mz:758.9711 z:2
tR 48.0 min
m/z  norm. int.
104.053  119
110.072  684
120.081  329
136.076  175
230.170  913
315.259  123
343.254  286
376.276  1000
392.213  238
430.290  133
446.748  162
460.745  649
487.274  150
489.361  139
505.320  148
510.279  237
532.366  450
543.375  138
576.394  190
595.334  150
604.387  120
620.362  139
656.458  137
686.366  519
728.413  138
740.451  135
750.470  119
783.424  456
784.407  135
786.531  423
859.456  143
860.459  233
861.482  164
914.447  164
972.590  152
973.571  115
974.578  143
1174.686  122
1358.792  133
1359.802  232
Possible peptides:
- (tmt)-LSLLQEVEK(tmt) [almost certain]
PTMs: a TMT 6/10/11-plex tag on the N-terminus and a TMT 6/10/11-plex tag on K9
Theoretical neutral mass: 1515.9278 Da
Error: -0.1 ppm
Matched intensity: 34%
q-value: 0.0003
From protein: Kinesin-like protein KIF1A (Kif1a, F1M4A4)
Protein positions: 1399-1407
Species: Rattus norvegicus
Neutral mass: 1515.928 Da
Residues the ladder does not order: Q5-E6
Ions assigned:
376.28,y1
230.17,cleaved tag
343.25,b1
861.48,y5
505.32,y2
974.58,y6
543.38,b3
656.46,b4
430.29,b2
315.26,a1
1174.69,y8
604.39,y3
750.47,prec-NH3^2+

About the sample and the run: Sampled organism(s): Rattus norvegicus. Recorded for this sample: material: adenohypophysis; multiplexed conditions: negative control and GnRH (gonadorelin) treated. Enzyme used for proteolysis: trypsin. Mass spectrometer: Q Exactive HF. Fragmentation method: HCD.